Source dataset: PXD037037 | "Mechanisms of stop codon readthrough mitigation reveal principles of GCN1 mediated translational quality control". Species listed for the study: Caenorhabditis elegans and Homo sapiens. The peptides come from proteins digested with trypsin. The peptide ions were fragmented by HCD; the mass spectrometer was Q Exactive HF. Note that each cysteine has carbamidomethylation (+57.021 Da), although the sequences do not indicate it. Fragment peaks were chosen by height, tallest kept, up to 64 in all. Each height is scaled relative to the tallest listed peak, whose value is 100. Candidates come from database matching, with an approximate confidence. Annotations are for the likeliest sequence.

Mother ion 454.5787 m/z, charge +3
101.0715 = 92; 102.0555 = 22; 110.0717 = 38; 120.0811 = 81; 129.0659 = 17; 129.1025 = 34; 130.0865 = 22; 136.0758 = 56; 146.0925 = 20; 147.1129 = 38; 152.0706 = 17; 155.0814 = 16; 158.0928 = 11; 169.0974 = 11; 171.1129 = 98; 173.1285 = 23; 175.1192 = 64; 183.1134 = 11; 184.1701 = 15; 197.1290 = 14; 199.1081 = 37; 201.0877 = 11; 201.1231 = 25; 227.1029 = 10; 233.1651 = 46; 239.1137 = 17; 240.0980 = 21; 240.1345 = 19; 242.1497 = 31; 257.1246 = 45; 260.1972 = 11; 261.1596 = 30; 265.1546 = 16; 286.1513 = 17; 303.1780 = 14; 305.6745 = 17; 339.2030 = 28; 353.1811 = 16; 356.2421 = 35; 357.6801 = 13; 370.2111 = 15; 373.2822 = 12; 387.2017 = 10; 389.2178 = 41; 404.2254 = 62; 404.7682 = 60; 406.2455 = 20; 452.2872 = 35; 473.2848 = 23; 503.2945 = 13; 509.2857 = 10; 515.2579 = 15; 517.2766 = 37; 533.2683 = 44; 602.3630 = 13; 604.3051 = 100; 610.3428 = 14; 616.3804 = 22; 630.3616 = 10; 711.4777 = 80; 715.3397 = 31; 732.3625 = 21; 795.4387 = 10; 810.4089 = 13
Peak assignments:
  101.0715 imm Q
  102.0555 imm E
  120.0811 imm F
  158.0928 y1-NH3
  175.1192 y1
  233.1651 a2
  261.1596 b2
  286.1513 y2-NH3
  303.1780 y2
  357.6801 y6-H2O^2+
  370.2111 internal-LQQ
  387.2017 y3-NH3
  389.2178 b3
  404.2254 y3
  515.2579 y4-H2O
  517.2766 b4
  533.2683 y4
  602.3630 a5
  604.3051 y5
  630.3616 b5
  715.3397 y6-NH3
  732.3625 y6
Rank 1: FLQQLQAETQR - 99%
Share of listed intensity explained: 42% | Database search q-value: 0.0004 | From protein: Mitochondrial import inner membrane translocase subunit Tim8 (ddp-1, Q9N408) | Location: 11-21